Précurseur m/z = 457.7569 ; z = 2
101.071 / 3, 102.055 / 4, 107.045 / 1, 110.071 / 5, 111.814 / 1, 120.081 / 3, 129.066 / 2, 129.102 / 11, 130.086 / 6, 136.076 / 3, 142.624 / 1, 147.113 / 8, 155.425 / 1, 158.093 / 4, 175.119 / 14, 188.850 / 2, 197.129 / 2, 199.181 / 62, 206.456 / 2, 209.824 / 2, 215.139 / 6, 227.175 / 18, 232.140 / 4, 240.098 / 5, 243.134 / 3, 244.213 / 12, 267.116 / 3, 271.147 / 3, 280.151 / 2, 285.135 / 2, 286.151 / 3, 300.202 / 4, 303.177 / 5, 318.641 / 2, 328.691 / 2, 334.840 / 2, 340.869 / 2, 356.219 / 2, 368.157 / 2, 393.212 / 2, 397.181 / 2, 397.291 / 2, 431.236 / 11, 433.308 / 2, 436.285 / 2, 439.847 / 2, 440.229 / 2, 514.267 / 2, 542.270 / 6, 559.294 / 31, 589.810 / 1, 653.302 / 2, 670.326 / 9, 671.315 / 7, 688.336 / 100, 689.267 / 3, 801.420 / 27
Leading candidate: LLEQQQR
Certainty: 0.99
Modifications: none
Molecular formula: C38H67N13O13
Error: +1.2 ppm
Intensity explained: 74%
Backbone bonds with an ion: 6 of 6
Order not fixed by the main ion series: none
Identified fragments: [(101.071, "immonium Q"), (102.055, "immonium E"), (158.093, "y1-NH3"), (175.119, "y1"), (199.181, "a2"), (215.139, "internal LE-CO"), (227.175, "b2"), (243.134, "internal LE"), (280.151, "y4++"), (286.151, "y2-NH3"), (303.177, "y2"), (356.219, "b3"), (431.236, "y3"), (542.270, "y4-NH3"), (559.294, "y4"), (670.326, "y5-H2O"), (671.315, "y5-NH3"), (688.336, "y5"), (801.420, "y6")]

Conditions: The sample was taken from Entamoeba histolytica HM-1:IMSS. Conditions of this sample: strain: HM-1:IMSS; material: trophozoites; genotype: empty vector (pEhEx-HA mock); treatment: DSP crosslinking; medium: BIS medium; extract: anti-HA co-immunoprecipitation eluate. Digestion protease: trypsin. Instrument for these spectra: Orbitrap Fusion Lumos.